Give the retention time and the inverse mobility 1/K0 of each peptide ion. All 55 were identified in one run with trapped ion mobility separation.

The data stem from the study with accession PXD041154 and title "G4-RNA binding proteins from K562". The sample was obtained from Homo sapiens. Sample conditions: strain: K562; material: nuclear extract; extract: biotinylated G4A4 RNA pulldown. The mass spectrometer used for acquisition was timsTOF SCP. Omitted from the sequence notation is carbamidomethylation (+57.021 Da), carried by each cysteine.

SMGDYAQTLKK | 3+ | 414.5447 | 16.0 min | 0.709
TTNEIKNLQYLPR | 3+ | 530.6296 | 22.9 min | 0.825
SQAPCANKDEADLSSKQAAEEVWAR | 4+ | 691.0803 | 20.4 min | 0.941
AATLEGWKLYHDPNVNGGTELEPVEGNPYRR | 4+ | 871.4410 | 26.7 min | 1.048
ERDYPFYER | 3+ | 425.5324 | 19.0 min | 0.718
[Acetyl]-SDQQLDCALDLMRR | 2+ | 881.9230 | 36.6 min | 1.121
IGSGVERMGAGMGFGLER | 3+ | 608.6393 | 27.1 min | 0.829
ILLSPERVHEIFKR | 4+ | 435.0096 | 24.9 min | 0.745
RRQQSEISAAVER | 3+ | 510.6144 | 10.4 min | 0.773
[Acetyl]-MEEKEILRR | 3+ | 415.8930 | 18.3 min | 0.710
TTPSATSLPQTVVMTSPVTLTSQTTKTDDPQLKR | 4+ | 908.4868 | 28.3 min | 1.092
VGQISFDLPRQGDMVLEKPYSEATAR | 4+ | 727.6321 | 30.4 min | 0.980
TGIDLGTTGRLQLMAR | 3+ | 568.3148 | 28.3 min | 0.801
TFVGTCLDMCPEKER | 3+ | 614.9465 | 23.0 min | 0.865
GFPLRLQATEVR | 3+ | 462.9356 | 24.2 min | 0.741
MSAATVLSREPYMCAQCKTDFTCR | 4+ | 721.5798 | 25.3 min | 0.926
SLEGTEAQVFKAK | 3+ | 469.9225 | 20.1 min | 0.785
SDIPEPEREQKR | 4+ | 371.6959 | 9.4 min | 0.689
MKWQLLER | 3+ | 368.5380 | 25.4 min | 0.728
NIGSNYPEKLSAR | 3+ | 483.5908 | 16.3 min | 0.781
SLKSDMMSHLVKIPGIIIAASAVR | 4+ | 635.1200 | 41.2 min | 0.968
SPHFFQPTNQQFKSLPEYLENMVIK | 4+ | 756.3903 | 41.0 min | 0.866
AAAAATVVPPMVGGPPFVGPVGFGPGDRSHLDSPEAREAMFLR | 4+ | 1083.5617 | 36.8 min | 1.007
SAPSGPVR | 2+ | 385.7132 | 7.7 min | 0.710
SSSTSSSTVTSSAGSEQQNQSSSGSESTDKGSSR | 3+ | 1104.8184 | 8.6 min | 1.015
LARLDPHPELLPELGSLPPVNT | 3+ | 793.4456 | 35.8 min | 0.924
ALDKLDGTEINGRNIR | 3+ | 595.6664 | 17.7 min | 0.892
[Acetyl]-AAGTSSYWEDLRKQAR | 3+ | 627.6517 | 26.2 min | 0.853
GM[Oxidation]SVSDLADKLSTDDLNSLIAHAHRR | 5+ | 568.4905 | 30.9 min | 0.812
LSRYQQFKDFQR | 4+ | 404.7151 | 17.2 min | 0.724
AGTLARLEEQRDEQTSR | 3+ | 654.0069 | 15.1 min | 0.885
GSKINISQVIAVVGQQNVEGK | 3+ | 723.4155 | 32.8 min | 0.969
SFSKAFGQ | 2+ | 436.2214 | 17.7 min | 0.763
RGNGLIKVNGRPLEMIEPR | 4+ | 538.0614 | 22.6 min | 0.846
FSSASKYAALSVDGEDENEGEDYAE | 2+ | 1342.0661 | 25.5 min | 1.243
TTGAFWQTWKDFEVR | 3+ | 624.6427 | 38.0 min | 0.835
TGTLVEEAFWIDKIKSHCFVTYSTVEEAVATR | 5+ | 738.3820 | 39.9 min | 0.973
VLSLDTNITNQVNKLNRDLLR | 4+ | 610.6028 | 34.4 min | 0.849
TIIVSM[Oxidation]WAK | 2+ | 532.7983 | 24.7 min | 0.849
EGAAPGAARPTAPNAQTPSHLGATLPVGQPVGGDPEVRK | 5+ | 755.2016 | 20.3 min | 1.012
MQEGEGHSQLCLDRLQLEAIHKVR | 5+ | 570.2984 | 22.8 min | 0.860
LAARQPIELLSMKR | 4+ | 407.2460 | 23.0 min | 0.750
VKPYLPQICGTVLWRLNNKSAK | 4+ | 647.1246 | 29.5 min | 0.911
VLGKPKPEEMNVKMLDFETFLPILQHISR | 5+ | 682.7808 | 41.9 min | 0.976
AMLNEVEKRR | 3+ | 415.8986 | 12.3 min | 0.689
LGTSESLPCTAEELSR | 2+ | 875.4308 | 25.2 min | 1.064
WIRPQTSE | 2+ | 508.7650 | 15.9 min | 0.826
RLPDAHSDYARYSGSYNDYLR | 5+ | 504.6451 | 21.8 min | 0.840
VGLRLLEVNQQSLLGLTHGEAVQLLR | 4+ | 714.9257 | 41.2 min | 0.984
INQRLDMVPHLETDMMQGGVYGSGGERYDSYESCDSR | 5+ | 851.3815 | 29.6 min | 1.036
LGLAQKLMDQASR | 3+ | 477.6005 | 25.3 min | 0.756
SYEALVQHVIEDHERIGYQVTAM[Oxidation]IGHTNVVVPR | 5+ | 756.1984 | 37.3 min | 1.055
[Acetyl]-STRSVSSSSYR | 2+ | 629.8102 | 11.7 min | 0.908
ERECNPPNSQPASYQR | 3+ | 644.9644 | 10.2 min | 0.804
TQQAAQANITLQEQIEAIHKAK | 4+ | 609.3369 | 23.7 min | 0.836